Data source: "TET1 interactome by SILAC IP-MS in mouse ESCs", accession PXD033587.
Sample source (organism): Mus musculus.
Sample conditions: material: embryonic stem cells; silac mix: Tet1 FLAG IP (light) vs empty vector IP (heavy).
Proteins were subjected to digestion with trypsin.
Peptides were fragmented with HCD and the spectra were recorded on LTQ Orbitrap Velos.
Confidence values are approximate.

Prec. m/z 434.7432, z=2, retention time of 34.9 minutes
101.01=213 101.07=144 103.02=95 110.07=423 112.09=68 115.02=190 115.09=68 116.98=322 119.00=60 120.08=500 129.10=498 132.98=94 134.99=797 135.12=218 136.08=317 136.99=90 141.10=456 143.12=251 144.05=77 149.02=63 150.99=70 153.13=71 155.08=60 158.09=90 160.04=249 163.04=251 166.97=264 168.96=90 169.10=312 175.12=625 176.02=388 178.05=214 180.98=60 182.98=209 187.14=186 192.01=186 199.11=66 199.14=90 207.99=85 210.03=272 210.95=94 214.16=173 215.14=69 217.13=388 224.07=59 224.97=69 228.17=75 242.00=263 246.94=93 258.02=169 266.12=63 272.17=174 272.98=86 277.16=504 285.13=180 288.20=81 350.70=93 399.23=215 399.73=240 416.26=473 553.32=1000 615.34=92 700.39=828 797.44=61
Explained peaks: y1 (175.12), y2 (288.20), y3 (416.26), y4 (553.32), y4^2 (277.16), y5 (700.39), y5^2 (350.70), y6 (797.44), y6^2 (399.23), b2 (169.10), y1-17 (158.09), a2 (141.10), imm. Q (101.07), imm. H (110.07), imm. R-17 (112.09), imm. F (120.08)
Putative IDs:
1) APFHQLR - almost certain, 99%
Calculated mass: 867.4715 Da
Precursor mass error: +0.4 ppm
Share of listed intensity explained: 41%
Neutral mass: 867.472 Da